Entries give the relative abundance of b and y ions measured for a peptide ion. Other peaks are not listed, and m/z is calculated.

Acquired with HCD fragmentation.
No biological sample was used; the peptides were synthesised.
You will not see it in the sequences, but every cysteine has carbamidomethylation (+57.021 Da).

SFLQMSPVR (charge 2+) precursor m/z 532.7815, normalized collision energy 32
175.119 10 y1
229.640 1 y4^2
235.108 70 b2
274.187 1 y2
348.192 12 b3
359.189 4 y6^2
371.240 18 y3
415.731 3 y7^2
458.272 46 y4
476.250 3 b4
589.313 100 y5
607.291 1 b5
717.371 91 y6
830.455 60 y7

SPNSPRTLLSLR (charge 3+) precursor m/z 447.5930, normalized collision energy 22
185.092 14 b2
299.135 1 b3
375.235 4 y3
386.167 3 b4
427.230 3 b8^2
478.306 23 y8^2
483.772 2 b9^2
488.319 5 y4
521.822 32 y9^2
578.844 100 y10^2
627.370 20 y11^2

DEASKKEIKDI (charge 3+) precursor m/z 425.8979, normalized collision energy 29
132.102 33 y1
245.077 33 b2
316.114 3 b3
437.274 17 y7^2
480.790 21 y8^2
488.308 4 y4
515.282 7 b9^2
516.308 100 y9^2
572.796 18 b10^2
580.830 10 y10^2
617.350 5 y5
745.445 9 y6
873.540 2 y7

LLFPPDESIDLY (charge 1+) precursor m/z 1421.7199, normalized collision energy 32
227.175 7 b2
374.244 2 b3
471.297 2 b4
812.419 3 b7
899.451 3 b8
951.431 6 y8
1012.535 2 b9
1048.483 100 y9
1127.562 2 b10
1195.552 3 y10

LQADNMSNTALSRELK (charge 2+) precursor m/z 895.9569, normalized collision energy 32
147.113 40 y1
242.150 88 b2
260.197 26 y2
313.187 17 b3
389.239 11 y3
428.214 10 b4
542.257 8 b5
545.341 7 y4
632.373 40 y5
673.297 9 b6
682.354 33 y12^2
739.867 12 y13^2
745.457 24 y6
775.386 41 y14^2
816.494 34 y7
839.415 16 y15^2
917.541 32 y8
1031.584 38 y9
1118.616 100 y10
1249.657 36 y11
1363.700 41 y12
1478.727 34 y13
1549.764 81 y14

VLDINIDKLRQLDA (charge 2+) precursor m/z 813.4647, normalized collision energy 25
213.160 14 b2
328.187 60 b3
593.333 14 y10^2
602.326 20 y5
649.875 72 y11^2
654.885 15 b11^2
668.398 16 b6
707.388 59 y12^2
711.427 37 b12^2
715.410 20 y6
763.930 22 y13^2
768.941 100 b13^2
783.425 20 b7
843.505 26 y7
958.532 46 y8
1024.604 9 b9
1071.616 17 y9
1185.659 44 y10
1413.770 12 y12

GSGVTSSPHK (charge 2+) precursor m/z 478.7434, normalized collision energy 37
145.061 13 b2
147.113 25 y1
202.082 6 b3
284.172 33 y2
328.672 6 y6^2
381.224 66 y3
450.233 5 y9^2
468.257 12 y4
555.289 31 y5
656.336 100 y6
755.405 12 y7
812.426 11 y8

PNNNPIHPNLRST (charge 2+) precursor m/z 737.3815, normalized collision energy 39
120.066 4 y1
212.103 49 b2
326.146 25 b3
363.199 5 y3
412.722 10 y7^2
440.189 16 b4
476.283 3 y4
517.791 4 y9^2
537.242 9 b5
590.326 7 y5
687.378 100 y6
824.437 45 y7
937.521 9 y8
1034.574 45 y9
1148.617 6 y10
1262.660 4 y11

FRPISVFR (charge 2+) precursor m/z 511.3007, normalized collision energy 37
175.119 46 y1
301.176 1 b5^2
304.177 37 b2
322.187 5 y2
359.716 12 y6^2
421.256 4 y3
437.767 6 y7^2
508.288 28 y4
514.314 4 b4
601.346 14 b5
621.372 11 y5
700.414 19 b6
718.425 100 y6
847.482 5 b7

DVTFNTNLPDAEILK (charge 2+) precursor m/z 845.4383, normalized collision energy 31
147.113 10 y1
215.103 38 b2
260.197 15 y2
316.150 34 b3
373.281 11 y3
393.224 1 y7^2
463.219 2 b4
502.324 8 y4
573.361 22 y5
577.262 3 b5
678.309 3 b6
688.388 4 y6
785.440 100 y7
898.524 19 y8
905.436 4 b8
1012.567 19 y9
1113.615 21 y10
1227.658 23 y11
1374.726 6 y12
1475.774 3 y13

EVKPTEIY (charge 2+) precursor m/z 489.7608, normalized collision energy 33
182.081 100 y1
229.118 2 b2
295.165 10 y2
357.213 5 b3
555.314 2 b5
622.308 3 y5
684.356 31 b6
750.403 6 y6
797.440 8 b7

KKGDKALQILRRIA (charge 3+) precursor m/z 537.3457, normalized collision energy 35
129.102 84 b2^2
203.139 2 y2
257.197 6 b2
359.240 3 y3
429.246 3 b4
491.830 2 y8^2
527.348 7 y9^2
591.396 41 y10^2
648.909 7 y11^2
677.420 100 y12^2
741.462 64 b7